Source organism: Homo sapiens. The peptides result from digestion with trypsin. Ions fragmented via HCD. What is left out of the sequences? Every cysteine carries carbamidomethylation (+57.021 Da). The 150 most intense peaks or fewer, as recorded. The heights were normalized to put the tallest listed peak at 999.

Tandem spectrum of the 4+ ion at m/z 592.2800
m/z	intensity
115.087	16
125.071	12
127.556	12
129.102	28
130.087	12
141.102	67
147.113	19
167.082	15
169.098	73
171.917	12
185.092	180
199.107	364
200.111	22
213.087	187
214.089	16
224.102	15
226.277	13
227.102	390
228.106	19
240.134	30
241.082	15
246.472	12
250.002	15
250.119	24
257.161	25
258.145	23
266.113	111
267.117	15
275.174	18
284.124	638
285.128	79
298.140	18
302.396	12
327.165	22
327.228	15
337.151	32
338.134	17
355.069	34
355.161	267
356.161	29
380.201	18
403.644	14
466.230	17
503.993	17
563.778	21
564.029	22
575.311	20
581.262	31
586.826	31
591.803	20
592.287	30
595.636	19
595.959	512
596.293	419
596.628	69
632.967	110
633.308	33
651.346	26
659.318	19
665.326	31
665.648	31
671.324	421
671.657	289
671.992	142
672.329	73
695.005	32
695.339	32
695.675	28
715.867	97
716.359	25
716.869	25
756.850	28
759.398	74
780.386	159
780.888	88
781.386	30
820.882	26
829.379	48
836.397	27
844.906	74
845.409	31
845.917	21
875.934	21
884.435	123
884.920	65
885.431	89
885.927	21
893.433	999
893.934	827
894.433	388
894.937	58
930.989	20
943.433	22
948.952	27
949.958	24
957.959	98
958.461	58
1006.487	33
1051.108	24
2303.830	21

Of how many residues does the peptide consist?
Its length is 21 residues.

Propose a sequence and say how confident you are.
DPAAPEPEEQ[Deamidated]EERKPSATQQK
Match probability: 0.99

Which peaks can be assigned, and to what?
129.102: y1-H2O+, 130.087: y1-NH3+, 141.102: int. PA-CO, 147.113: y1+, 169.098: int. PA, 185.092: a2+, 199.107: int. PE-CO, 200.111: int. PE-CO M+1, 213.087: b2+, 214.089: b2+ M+1, 227.102: int. PE, 228.106: int. PE M+1, 240.134: int. PAA, 257.161: y2-H2O+, 258.145: y2-NH3+, 266.113: b3-H2O+, 267.117: b3-H2O+ M+1, 275.174: y2+, 284.124: b3+, 285.128: b3+ M+1, 298.140: int. APE, 327.165: a4+, 337.151: b4-H2O+, 355.161: b4+, 380.201: y7++, 466.230: int. PAAPE, 575.311: y5+, 581.262: b6+, 586.826: y10++, 592.287: parent++++, 595.959: y15+++, 596.293: y15+++ M+1, 596.628: y15+++ M+2, 651.346: y11++, 671.324: y17+++, 671.657: y17+++ M+1, 671.992: y17+++ M+2, 672.329: y17+++ M+3, 695.005: y18+++, 695.339: y18+++ M+1, 695.675: y18+++ M+2, 715.867: y12++, 759.398: y7+, 780.386: y13++, 780.888: y13++ M+1, 781.386: y13++ M+2, 836.397: y14-NH3++, 844.906: y14++, 845.409: y14++ M+1, 845.917: y14++ M+2, 884.435: y15-H2O++, 884.920: y15-NH3++, 893.433: y15++, 893.934: y15++ M+1, 894.433: y15++ M+2, 894.937: y15++ M+3, 948.952: y16-H2O++, 957.959: y16++, 958.461: y16++ M+1, 1006.487: y17++

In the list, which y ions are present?
y1, y2, y5, y7, y10, y11, y12, y13, y14, y15, y16, y17 and y18.

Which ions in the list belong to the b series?
b2, b3, b4 and b6.

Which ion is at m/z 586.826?
mz=586.826; ion=y10++; description=the last 10 residues (ERKPSATQQK), charge 2+

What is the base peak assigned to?
At m/z 893.433 the ion is y15++, which denotes the last 15 residues (PEEQEERKPSATQQK), charge 2+.